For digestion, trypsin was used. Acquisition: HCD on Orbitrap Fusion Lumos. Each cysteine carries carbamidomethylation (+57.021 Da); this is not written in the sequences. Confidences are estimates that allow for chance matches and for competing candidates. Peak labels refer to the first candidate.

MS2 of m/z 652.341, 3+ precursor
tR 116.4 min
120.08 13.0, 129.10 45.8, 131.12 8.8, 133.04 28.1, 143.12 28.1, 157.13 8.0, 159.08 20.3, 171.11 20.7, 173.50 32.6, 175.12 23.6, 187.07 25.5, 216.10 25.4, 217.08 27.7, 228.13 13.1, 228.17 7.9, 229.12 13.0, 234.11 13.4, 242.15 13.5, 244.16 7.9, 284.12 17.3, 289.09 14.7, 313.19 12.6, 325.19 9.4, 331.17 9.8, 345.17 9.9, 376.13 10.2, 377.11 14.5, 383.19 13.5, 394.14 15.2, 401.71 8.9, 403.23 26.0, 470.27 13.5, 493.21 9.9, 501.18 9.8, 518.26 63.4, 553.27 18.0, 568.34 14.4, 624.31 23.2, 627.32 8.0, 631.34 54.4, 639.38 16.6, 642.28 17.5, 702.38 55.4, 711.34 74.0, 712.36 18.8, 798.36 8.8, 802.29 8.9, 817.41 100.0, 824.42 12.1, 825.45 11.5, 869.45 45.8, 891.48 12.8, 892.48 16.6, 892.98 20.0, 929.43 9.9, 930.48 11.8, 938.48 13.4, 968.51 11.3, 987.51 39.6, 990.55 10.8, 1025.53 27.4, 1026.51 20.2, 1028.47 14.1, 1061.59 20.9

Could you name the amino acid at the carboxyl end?
R, that is, arginine.

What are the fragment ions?
y1: 175.12
AGS internal: 216.10
b2: 228.17
y3: 403.23
y4: 518.26
b13 2+: 627.32
y5: 631.34
b7: 639.38
y6: 702.38
y7: 817.41
b9: 869.45
y8: 930.48
b10: 968.51
y9: 987.51
b11: 1025.53

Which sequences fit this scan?
1. VKPAGSVN[Deamidated]DVGLDALDLDR [high]

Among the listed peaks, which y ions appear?
y1, y3, y4, y5, y6, y7, y8 and y9.

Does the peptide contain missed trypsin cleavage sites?
No missed cleavages.

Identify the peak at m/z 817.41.
The peak at m/z 817.41 comes from y7, that is, the last 7 residues (DALDLDR), charge 1+.